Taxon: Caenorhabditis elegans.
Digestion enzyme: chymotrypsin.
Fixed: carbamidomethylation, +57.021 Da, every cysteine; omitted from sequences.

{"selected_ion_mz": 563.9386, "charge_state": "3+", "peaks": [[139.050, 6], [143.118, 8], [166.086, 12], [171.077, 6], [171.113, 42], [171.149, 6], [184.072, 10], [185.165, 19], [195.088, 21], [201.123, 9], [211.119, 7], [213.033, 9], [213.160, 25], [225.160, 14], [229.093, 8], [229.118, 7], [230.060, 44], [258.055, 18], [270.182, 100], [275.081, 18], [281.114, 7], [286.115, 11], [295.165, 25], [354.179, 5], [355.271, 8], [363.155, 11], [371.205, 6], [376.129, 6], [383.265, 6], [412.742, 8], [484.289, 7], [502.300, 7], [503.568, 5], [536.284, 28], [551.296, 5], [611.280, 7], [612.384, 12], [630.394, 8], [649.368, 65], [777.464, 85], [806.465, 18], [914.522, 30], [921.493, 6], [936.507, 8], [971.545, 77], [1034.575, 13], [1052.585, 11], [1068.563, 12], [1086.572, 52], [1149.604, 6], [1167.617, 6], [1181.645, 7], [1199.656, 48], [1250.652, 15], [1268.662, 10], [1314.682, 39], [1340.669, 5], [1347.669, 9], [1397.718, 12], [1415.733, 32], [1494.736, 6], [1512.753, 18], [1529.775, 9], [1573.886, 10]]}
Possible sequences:
1) CNTDLDGHKIRVDF | firm
Modified residues: only the fixed ones; Mass error: -0.0 ppm; Intensity explained: 53%; Bond coverage: 12 of 13; Species: Caenorhabditis elegans; Neutral mass: 1688.794 Da; Residues whose order the peaks leave open: R11-V12
Peaks accounted for: 166.09: y1 | 281.11: y2 | 536.28: y4 | 649.37: y5 | 777.46: y6 | 914.52: y7 | 971.55: y8 | 1086.57: y9 | 1199.66: y10 | 1314.68: y11 | 1415.73: y12 | 1529.78: y13 | 275.08: b2 | 376.13: b3 | 1068.56: y9-H2O | 1181.65: y10-H2O | 1397.72: y12-H2O | 1512.75: y13-NH3 | 258.06: b2-NH3 | 195.09: internal GH | 201.12: internal DL-CO | 229.12: internal DL | 371.21: internal RVD | 484.29: internal IRVD